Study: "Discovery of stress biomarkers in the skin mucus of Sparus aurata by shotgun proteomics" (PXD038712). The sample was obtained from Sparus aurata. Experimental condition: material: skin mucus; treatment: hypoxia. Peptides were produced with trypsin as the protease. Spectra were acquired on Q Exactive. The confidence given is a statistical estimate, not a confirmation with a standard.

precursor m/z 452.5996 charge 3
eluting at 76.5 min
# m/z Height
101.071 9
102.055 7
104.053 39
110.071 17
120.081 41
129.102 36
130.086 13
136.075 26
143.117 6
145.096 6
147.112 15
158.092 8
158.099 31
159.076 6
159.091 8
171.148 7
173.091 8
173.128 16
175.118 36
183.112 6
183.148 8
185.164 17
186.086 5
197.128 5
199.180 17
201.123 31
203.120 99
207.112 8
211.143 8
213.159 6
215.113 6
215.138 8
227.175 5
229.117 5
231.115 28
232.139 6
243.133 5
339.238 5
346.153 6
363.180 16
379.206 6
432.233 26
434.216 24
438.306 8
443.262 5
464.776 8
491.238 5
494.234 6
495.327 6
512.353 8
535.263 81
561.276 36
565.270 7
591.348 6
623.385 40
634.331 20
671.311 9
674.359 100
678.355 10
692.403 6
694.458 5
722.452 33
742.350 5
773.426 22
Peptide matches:
#1 KPIVGQVVTAMGR (prob. 99%)
Modifications: none
Formula: C59H106N18O16S
Theoretical neutral mass: 1354.7755 Da
Share of listed intensity explained: 32%
Bonds covered: 10 of 12
Taxon: Sparus aurata
Observed mass: 1354.777 Da
Residues the ladder does not order: K1-I3
Fragment ions:
- 175.118: y1
- 232.139: y2
- 363.180: y3
- 434.216: y4
- 535.263: y5
- 634.331: y6
- 339.238: b3
- 438.306: b4
- 495.327: b5
- 623.385: b6
- 722.452: b7
- 158.092: y1-NH3
- 215.113: y2-NH3
- 346.153: y3-NH3
- 211.143: b4-NH3²⁺
- 694.458: a7
- 101.071: imm. Q
- 104.053: imm. M